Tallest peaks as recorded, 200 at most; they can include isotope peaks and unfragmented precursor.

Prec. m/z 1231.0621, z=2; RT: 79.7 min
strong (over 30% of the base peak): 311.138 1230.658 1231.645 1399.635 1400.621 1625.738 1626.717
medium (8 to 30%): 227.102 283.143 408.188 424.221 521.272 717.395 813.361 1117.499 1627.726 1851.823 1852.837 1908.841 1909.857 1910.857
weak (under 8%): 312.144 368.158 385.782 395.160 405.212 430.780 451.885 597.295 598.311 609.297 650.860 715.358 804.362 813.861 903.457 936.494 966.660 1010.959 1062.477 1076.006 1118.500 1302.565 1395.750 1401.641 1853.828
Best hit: FYLQGPEPEPGQGTEDRFVMY with an M+1 precursor - 90%
Calculated mass: 2459.1104 Da
Share of listed intensity explained: 58%
Precursor neutral mass: 2460.110 Da (M+1 peak)
Stretches of unproven order: F1-Y2, P6-E7, P8-E9, G11-Q12, T14-D16, R17-Y21
Assignments: PE internal 227.102, a2 283.143, b2 311.138, b2 isotope 312.144, YLQ internal 405.212, b3 424.221, b5 609.297, y5 715.358, y14-H2O++ 804.362, y14++ 813.361, y14++ isotope 813.861, y9 1117.499, y9 isotope 1118.500, y11 1302.565, y12 1399.635, b13 1400.621, y14 1625.738, y16 1851.823, y16 isotope 1852.837, y16 2nd isotope 1853.828, y17 1908.841, y17 isotope 1909.857, y17 2nd isotope 1910.857

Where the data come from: The sample originates from Homo sapiens. Recorded for this sample: material: lung tissue; clinical group: adjacent non-malignant lung tissue; method: nanoLC-MS/MS, Q Exactive Plus, data-dependent, label-free. How were the ions fragmented? By HCD.